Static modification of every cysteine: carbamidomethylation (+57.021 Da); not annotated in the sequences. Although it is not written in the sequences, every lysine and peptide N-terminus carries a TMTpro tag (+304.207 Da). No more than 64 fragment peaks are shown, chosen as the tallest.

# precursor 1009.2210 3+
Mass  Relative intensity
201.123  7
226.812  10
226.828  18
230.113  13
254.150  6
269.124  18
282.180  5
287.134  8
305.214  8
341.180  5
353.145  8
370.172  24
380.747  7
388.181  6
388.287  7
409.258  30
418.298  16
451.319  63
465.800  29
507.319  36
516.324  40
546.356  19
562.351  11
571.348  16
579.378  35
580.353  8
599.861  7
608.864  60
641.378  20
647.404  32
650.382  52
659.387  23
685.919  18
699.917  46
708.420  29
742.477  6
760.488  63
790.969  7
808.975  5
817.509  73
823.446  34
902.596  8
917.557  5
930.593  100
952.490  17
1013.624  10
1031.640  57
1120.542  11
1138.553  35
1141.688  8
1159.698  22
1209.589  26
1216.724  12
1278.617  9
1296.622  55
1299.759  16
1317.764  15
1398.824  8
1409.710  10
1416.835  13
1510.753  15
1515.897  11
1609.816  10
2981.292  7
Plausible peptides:
1. LQTLGLTQGTVVTISAEGEDEQK (99%)
Theoretical neutral mass: 3024.6476 Da
Error: -2.1 ppm
Bond coverage: 21 of 22
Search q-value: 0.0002
Precursor neutral mass: 3024.641 Da
Residues whose order the peaks leave open: E17-G18
Explained peaks: 451.319 = y1 | 579.378 = y2 | 708.420 = y3 | 823.446 = y4 | 952.490 = y5 | 1138.553 = y7 | 1209.589 = y8 | 1296.622 = y9 | 1409.710 = y10 | 1510.753 = y11 | 1609.816 = y12 | 418.298 = b1 | 546.356 = b2 | 647.404 = b3 | 760.488 = b4 | 817.509 = b5 | 930.593 = b6 | 1031.640 = b7 | 1159.698 = b8 | 1216.724 = b9 | 1317.764 = b10 | 1416.835 = b11 | 1515.897 = b12 | 562.351 = y2-NH3 | 1120.542 = y7-H2O | 1278.617 = y9-H2O | 742.477 = b4-H2O | 1013.624 = b7-H2O | 1141.688 = b8-H2O | 1299.759 = b10-H2O | 1398.824 = b11-H2O | 902.596 = a6 | 201.123 = internal-TV | 230.113 = internal-QT | 269.124 = internal-TQG-H2O | 287.134 = internal-TQG | 388.181 = internal-TQGT | 305.214 = intact tag

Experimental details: Digestion of the proteins employed trypsin. These spectra were measured on Orbitrap Fusion Lumos.